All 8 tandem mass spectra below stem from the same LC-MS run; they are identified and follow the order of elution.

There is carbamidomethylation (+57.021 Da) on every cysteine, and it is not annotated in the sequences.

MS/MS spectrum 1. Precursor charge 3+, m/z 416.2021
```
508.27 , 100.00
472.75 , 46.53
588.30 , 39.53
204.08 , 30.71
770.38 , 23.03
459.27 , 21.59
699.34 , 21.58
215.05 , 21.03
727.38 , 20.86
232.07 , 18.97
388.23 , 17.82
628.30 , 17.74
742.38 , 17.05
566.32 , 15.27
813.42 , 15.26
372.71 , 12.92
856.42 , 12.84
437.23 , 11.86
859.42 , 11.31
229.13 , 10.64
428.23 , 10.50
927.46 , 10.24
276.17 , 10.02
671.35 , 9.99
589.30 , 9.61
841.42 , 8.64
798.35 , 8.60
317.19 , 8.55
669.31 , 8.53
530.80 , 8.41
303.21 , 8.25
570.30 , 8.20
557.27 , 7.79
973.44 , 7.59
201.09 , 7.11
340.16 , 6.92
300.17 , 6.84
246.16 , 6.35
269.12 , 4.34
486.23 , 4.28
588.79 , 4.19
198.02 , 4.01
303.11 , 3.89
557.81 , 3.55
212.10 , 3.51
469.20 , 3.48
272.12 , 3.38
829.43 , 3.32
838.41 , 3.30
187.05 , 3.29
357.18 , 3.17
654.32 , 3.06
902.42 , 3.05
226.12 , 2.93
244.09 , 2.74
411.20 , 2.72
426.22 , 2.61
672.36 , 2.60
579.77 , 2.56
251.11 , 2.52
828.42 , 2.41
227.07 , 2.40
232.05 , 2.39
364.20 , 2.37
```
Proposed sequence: ACAAEREAAAAR
Match probability: 99%
Lower-ranked matches: nothing close
Fragment ions:
  201.09 internal AE
  204.08 a2
  229.13 y2-NH3
  232.07 b2
  246.16 y2
  272.12 internal AAE
  300.17 y3-NH3
  303.11 b3
  317.19 y3
  364.20 y7-NH3²⁺
  372.71 y7²⁺
  388.23 y4
  428.23 y8-H2O²⁺
  437.23 y8²⁺
  459.27 y5
  472.75 y9²⁺
  486.23 internal AERE
  508.27 y10²⁺
  570.30 y6-H2O
  579.77 y11-NH3²⁺
  727.38 y7-NH3
  927.46 y9-NH3

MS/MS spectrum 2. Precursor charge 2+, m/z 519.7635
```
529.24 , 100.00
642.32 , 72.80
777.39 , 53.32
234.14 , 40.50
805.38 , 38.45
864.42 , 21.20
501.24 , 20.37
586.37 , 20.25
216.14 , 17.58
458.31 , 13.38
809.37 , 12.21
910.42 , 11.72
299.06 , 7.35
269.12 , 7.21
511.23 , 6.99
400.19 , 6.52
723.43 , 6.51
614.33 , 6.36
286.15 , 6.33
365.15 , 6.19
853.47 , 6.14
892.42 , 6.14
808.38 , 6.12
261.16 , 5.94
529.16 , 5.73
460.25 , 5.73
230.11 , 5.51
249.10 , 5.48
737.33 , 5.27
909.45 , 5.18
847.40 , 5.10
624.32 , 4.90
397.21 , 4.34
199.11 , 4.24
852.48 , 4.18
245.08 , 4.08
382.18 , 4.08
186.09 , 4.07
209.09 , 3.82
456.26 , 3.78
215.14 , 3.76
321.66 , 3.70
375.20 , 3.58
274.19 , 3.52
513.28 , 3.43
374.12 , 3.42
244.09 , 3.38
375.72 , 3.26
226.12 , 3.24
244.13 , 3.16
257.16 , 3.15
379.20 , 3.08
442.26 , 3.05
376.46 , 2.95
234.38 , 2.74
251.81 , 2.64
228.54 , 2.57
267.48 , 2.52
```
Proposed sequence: ERNELYSK
Match probability: 99%
Lower-ranked matches: nothing close
Fragment ions:
  216.14 y2-H2O
  234.14 y2
  244.09 internal NE
  269.12 b2-NH3
  286.15 b2
  321.66 b5²⁺
  379.20 y3-H2O
  382.18 b3-H2O
  397.21 y3
  400.19 b3
  501.24 a4
  511.23 b4-H2O
  513.28 internal RNEL
  529.24 b4
  614.33 a5
  624.32 b5-H2O
  642.32 b5
  777.39 a6
  805.38 b6
  864.42 a7
  892.42 b7

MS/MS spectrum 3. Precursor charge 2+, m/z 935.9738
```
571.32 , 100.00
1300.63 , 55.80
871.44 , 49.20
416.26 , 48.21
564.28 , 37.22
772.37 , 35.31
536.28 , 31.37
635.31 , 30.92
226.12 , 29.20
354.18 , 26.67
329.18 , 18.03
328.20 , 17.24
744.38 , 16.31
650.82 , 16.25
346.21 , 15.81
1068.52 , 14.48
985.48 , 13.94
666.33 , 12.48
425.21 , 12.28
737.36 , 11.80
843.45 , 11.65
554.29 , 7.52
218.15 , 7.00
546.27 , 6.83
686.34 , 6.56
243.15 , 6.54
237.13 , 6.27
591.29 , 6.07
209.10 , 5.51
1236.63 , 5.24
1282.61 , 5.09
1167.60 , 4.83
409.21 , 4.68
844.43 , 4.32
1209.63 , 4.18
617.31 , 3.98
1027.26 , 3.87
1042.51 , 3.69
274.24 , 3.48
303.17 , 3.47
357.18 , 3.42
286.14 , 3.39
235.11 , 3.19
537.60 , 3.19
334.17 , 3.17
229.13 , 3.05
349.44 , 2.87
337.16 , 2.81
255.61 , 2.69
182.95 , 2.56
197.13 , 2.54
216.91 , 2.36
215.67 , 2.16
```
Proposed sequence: [-17.0265]-QITTHAHVNTVDPQQAK
Match probability: 99%
Lower-ranked matches: nothing close
Fragment ions:
  197.13 a2
  209.10 internal HA
  218.15 y2
  226.12 internal PQ
  237.13 internal HV
  328.20 y3-H2O
  329.18 y3-NH3
  346.21 y3
  354.18 internal PQQ
  409.21 b4-H2O
  425.21 internal PQQA
  536.28 a5
  546.27 b5-H2O
  554.29 y5-NH3
  564.28 b5
  571.32 y5
  617.31 b6-H2O
  635.31 b6
  650.82 b12²⁺
  686.34 y6
  744.38 a7
  772.37 b7
  843.45 a8
  871.44 b8
  985.48 b9
  1068.52 b10-H2O
  1236.63 y11
  1282.61 b12-H2O
  1300.63 b12

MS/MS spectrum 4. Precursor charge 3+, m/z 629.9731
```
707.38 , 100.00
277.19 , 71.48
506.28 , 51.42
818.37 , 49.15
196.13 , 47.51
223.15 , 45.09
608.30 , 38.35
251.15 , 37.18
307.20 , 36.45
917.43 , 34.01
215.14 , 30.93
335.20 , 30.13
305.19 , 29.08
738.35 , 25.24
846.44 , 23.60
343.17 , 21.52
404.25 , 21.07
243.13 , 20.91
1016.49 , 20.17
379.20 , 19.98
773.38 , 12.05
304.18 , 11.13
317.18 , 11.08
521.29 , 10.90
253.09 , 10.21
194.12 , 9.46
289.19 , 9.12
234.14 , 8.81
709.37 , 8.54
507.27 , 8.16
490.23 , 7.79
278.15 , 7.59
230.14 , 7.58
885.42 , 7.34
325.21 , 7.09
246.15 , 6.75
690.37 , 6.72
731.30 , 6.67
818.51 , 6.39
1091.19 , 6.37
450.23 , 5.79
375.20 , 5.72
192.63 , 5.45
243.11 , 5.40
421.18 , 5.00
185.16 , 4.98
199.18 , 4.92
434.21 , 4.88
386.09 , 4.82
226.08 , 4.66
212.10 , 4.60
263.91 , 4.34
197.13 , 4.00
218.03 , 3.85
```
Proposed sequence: HLASSQNFMVHDSVTSK
Match probability: 90%
Lower-ranked matches: nothing close
Fragment ions:
  223.15 a2
  234.14 y2
  251.15 b2
  304.18 b3-H2O
  317.18 y3-H2O
  335.20 y3
  434.21 b8-H2O²⁺
  521.29 y5
  738.35 b7
  773.38 y7
  885.42 b8

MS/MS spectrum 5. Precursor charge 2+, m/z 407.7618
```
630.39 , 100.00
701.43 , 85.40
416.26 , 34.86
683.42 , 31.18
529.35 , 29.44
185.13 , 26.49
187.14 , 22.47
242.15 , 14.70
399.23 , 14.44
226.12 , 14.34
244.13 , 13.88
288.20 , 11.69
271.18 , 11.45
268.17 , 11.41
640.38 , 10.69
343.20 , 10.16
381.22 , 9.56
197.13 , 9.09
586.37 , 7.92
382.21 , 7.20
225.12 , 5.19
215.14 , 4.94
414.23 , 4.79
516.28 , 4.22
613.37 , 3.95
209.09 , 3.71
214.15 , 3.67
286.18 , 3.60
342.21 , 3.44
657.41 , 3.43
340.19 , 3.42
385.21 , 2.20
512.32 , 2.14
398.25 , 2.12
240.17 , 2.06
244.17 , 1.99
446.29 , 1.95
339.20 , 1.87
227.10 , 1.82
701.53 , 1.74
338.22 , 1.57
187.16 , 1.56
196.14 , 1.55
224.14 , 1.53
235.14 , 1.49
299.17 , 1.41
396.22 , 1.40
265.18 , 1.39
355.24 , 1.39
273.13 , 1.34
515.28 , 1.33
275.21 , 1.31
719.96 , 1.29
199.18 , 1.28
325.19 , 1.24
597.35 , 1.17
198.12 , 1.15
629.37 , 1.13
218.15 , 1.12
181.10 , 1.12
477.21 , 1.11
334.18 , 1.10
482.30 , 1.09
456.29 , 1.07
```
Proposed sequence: IATIQLR
Match probability: 99%
Lower-ranked matches: nothing close
Fragment ions:
  185.13 b2
  187.14 internal TI-CO
  197.13 internal TI-H2O
  214.15 internal IQ-CO
  215.14 internal TI
  242.15 internal IQ
  265.18 y4²⁺
  268.17 b3-H2O
  271.18 y2-NH3
  286.18 b3
  288.20 y2
  325.19 internal TIQ-H2O
  342.21 y6-H2O²⁺
  343.20 internal TIQ
  355.24 internal IQL
  398.25 y3-H2O
  399.23 y3-NH3
  414.23 internal ATIQ
  416.26 y3
  512.32 y4-NH3
  529.35 y4
  613.37 y5-NH3
  630.39 y5
  683.42 y6-H2O
  701.43 y6

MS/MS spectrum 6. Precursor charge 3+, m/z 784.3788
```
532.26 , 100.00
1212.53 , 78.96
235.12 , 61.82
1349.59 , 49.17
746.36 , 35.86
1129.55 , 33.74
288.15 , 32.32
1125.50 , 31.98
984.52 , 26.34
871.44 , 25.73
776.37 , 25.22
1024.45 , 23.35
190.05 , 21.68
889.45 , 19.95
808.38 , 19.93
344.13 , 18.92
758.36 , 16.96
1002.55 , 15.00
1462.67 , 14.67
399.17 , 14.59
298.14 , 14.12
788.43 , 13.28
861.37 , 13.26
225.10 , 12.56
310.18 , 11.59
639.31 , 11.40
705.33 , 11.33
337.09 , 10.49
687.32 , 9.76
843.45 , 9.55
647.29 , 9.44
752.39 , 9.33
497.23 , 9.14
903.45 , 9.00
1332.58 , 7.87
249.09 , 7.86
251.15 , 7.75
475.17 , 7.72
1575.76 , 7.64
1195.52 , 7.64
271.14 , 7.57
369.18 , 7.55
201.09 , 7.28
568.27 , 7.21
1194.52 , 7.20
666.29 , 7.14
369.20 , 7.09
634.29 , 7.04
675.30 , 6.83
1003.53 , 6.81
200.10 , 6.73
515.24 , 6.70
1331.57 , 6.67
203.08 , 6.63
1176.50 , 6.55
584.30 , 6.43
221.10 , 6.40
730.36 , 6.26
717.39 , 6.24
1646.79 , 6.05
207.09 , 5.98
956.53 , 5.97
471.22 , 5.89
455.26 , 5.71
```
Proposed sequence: HPAEAQAALLHSTYDVDYGHR
Match probability: 99%
Lower-ranked matches: nothing close
Fragment ions:
  200.10 internal AQ
  201.09 internal AE
  207.09 internal HS-H2O
  225.10 internal HS
  235.12 b2
  251.15 internal LH
  271.14 internal AQA
  288.15 b3-H2O
  298.14 internal PAE
  369.18 internal PAEA
  369.20 y3
  497.23 internal PAEAQ
  515.24 y4-NH3
  532.26 y4
  568.27 internal PAEAQA
  634.29 b6
  647.29 y5
  666.29 y11-H2O²⁺
  675.30 y11²⁺
  687.32 b7-H2O
  705.33 b7
  746.36 y6
  758.36 b8-H2O
  776.37 b8
  861.37 y7
  871.44 b9-H2O
  889.45 b9
  984.52 b10-H2O
  1002.55 b10
  1024.45 y8
  1125.50 y9
  1194.52 y10-H2O
  1195.52 y10-NH3
  1212.53 y10
  1331.57 y11-H2O
  1332.58 y11-NH3
  1349.59 y11
  1462.67 y12
  1575.76 y13
  1646.79 y14

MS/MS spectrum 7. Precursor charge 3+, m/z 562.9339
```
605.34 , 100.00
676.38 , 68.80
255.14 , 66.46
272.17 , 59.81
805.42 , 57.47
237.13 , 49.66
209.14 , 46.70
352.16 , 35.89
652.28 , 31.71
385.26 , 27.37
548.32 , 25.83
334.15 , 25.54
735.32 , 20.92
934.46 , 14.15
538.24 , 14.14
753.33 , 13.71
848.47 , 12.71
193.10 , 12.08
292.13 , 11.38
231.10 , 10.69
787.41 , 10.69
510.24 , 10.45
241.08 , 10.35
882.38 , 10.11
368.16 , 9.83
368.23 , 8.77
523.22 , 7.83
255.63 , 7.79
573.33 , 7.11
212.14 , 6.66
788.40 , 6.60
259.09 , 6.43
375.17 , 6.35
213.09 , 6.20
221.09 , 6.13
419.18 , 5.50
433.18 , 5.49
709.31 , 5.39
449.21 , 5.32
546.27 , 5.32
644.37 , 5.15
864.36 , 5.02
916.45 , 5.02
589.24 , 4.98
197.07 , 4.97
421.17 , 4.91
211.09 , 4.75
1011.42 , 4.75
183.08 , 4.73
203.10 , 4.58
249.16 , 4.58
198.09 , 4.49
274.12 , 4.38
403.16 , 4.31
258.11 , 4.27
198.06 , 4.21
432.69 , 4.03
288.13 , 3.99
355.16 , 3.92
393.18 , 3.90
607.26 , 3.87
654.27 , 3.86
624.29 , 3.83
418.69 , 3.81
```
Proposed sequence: HVDWNTEEAGYLPR
Match probability: 99%
Lower-ranked matches: nothing close
Fragment ions:
  193.10 internal GY-CO
  203.10 internal TE-CO
  209.14 a2
  213.09 internal TE-H2O
  221.09 internal GY
  231.10 internal TE
  237.13 b2
  241.08 internal EE-H2O
  255.14 y2-NH3
  258.11 internal EAG
  259.09 internal EE
  272.17 y2
  292.13 internal AGY
  334.15 b3-H2O
  352.16 b3
  368.16 b6-H2O²⁺
  368.23 y3-NH3
  385.26 y3
  421.17 internal EAGY
  432.69 b7-H2O²⁺
  510.24 a4
  538.24 b4
  548.32 y4
  605.34 y5
  624.29 a5
  652.28 b5
  676.38 y6
  735.32 b6-H2O
  753.33 b6
  787.41 y7-H2O
  805.42 y7
  864.36 b7-H2O
  882.38 b7
  916.45 y8-H2O
  934.46 y8
  1011.42 b8

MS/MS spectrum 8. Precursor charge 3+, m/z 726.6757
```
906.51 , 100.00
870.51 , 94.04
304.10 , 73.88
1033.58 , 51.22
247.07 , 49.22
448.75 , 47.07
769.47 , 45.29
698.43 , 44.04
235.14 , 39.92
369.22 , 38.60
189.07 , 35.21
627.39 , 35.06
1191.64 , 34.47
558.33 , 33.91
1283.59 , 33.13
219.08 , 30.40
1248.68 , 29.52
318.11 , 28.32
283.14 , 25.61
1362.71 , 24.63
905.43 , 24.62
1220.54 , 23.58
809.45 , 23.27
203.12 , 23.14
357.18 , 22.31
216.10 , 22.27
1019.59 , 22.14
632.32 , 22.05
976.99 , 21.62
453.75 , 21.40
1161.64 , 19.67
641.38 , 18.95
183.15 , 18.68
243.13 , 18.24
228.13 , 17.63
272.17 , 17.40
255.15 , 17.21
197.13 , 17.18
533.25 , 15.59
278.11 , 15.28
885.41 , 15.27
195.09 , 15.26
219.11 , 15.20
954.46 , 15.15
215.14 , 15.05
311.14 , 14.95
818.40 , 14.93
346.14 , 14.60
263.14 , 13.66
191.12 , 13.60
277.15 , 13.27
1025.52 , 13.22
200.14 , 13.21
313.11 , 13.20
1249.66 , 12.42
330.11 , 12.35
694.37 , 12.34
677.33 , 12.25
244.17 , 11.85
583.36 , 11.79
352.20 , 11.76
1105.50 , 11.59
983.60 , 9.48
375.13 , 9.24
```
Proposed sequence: GMDMAFYNSQYTAAGGRPIK
Match probability: 99%
Lower-ranked matches: nothing close
Fragment ions:
  189.07 b2
  304.10 b3
  318.11 internal DMA
  627.39 y6
  698.43 y7
  769.47 y8
  870.51 y9
  1033.58 y10
  1161.64 y11
  1248.68 y12
  1362.71 y13

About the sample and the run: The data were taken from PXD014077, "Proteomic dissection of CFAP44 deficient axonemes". Species: Leishmania mexicana MHOM/GT/2001/U1103. Protease used: trypsin. Instrument: Q Exactive, HCD.